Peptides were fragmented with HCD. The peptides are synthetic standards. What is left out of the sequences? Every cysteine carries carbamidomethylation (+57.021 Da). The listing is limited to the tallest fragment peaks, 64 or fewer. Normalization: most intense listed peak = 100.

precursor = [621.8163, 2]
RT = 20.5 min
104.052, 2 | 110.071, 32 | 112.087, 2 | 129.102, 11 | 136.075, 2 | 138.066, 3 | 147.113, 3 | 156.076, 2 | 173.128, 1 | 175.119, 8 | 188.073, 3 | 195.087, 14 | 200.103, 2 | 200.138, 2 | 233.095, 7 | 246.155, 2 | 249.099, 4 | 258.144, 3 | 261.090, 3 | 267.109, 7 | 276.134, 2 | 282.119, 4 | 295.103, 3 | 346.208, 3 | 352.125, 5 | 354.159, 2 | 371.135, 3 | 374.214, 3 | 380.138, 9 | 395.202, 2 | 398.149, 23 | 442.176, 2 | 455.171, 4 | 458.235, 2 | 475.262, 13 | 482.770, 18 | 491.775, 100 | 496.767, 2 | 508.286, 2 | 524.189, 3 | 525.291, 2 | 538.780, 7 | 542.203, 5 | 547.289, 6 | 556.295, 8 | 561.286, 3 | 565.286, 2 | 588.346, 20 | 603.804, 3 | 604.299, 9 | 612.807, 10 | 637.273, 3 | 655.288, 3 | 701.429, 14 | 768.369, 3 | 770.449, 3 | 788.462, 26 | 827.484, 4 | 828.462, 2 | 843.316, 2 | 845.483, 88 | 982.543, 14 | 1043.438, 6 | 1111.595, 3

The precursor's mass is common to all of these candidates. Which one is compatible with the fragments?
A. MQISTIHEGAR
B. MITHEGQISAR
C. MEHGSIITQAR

Select C (MEHGSIITQAR).

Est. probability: 0.99
Peaks accounted for: 491.775 [y9²⁺], 845.483 [y8], 110.071 [immonium H], 788.462 [y7], 398.149 [b3], 588.346 [y5], 482.770 [y9-H2O²⁺], 701.429 [y6], 195.087 [internal HG], 982.543 [y9], 475.262 [y4], 612.807 [precursor-H2O²⁺], 380.138 [b3-H2O], 175.119 [y1], 556.295 [y10²⁺], 267.109 [internal EH], 233.095 [a2], 547.289 [y10-H2O²⁺], 542.203 [b5], 455.171 [b4], 282.119 [internal HGS], 249.099 [internal EH-H2O], 637.273 [b6-H2O], 655.288 [b6], 524.189 [b5-H2O], 258.144 [internal GSI], 261.090 [b2], 768.369 [b7], 1111.595 [y10], 770.449 [y7-H2O], 374.214 [y3], 246.155 [y2], 458.235 [y4-NH3], 395.202 [internal HGSI], 828.462 [y8-NH3], 104.052 [immonium M], 200.103 [internal QA], 112.087 [immonium R-NH3]